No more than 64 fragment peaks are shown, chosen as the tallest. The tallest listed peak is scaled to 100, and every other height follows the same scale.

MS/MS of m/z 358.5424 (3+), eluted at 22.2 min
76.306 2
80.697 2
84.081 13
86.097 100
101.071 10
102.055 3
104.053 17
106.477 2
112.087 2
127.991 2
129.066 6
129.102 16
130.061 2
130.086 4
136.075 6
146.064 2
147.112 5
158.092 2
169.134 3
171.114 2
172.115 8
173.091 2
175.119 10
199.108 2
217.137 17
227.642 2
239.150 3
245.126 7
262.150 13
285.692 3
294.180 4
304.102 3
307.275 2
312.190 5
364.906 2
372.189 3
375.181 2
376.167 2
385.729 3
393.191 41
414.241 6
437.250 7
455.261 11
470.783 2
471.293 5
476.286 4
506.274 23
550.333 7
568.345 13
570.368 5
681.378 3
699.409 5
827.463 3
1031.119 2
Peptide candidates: {"GAKPTIIMSR": "99%"}
Modified residues: none | Formula: C46H84N14O13S | Precursor error: -0.9 ppm | Intensity explained: 70% | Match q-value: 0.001 | Precursor neutral mass: 1072.605 Da
Identified fragments:
- L/I immonium, 86.097
- y3, 393.191
- y4, 506.274
- M immonium, 104.053
- b6, 568.345
- y2, 262.150
- K-NH3 immonium, 84.081
- b5, 455.261
- y1, 175.119
- a2, 101.071
- b5-H2O, 437.250
- b6-H2O, 550.333
- y2-NH3, 245.126
- b2, 129.066
- internal PTI, 312.190
- internal PTI-H2O, 294.180
- b3-H2O, 239.150
- y3-NH3, 376.167
- y3-H2O, 375.181
- y1-NH3, 158.092
- R-NH3 immonium, 112.087
- internal PT-CO, 171.114
- internal PT, 199.108

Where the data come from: Sample source (organism): Maribacter sp. MAR_2009_72. The study asks how particle-associated Maribacter strains degrade laminarin without a canonical polysaccharide utilization locus. Maribacter sp. MAR_2009_72 was grown on limiting casamino acids alone or with added laminarin, glucose or galactose, in triplicate cultures, and whole-cell proteomes were compared. Cells pelleted, bead-beating lysis, short SDS-PAGE run, in-gel trypsin digestion, C18 desalting; EASY-nLC 1200 with self-packed C18 column, 85 min gradient, Q Exactive HF data-dependent top 15 acquisition, label-free quantification. Recorded for this sample: strain: MAR_2009_72 (DSM 29384); material: cells; medium: HaHa_100V with 0.3 g/L casamino acids; treatment: galactose; dose: 2 g/L; time: harvest at OD600 0.25. The digesting enzyme was trypsin. These are HCD spectra acquired on Q Exactive HF.